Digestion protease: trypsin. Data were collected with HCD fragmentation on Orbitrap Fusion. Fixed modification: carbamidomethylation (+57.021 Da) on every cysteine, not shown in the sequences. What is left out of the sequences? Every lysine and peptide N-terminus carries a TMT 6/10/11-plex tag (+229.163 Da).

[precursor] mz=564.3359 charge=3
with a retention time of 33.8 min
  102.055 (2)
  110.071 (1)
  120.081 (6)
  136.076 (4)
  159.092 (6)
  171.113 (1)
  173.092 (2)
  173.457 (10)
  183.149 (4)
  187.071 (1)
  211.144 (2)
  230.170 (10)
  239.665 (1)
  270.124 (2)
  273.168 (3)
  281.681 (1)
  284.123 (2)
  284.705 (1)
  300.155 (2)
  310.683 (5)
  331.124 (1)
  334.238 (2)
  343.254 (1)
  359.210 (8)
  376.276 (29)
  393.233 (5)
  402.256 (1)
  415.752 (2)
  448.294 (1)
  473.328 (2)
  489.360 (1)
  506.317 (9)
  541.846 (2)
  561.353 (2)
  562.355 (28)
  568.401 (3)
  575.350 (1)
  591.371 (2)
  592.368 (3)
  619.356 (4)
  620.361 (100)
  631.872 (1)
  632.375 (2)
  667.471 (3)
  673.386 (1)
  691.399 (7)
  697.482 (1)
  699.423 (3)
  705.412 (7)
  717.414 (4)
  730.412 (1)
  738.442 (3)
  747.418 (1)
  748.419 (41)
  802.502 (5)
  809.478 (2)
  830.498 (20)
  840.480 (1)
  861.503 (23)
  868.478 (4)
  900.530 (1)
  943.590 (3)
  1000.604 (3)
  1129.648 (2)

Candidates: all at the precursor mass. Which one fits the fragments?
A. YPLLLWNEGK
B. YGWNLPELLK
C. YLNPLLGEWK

The answer is C, YLNPLLGEWK.

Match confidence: confident, 99%
Fragment matches: y1 (376.28) | y2 (562.36) | y2 2+ (281.68) | y3 (691.40) | y4 (748.42) | y5 (861.50) | b1 (393.23) | b2 (506.32) | b3 (620.36) | b4 (717.41) | b5 (830.50) | b6 (943.59) | b7 (1000.60) | b8 (1129.65) | y2-NH3 2+ (273.17) | y3-H2O (673.39) | y4-H2O (730.41) | a3 (592.37) | a5 (802.50) | internal LG (171.11) | internal PL-CO (183.15) | internal GE (187.07) | internal PL (211.14) | internal LGE (300.16) | immonium E (102.06) | immonium Y (136.08) | immonium W (159.09) | intact tag (230.17)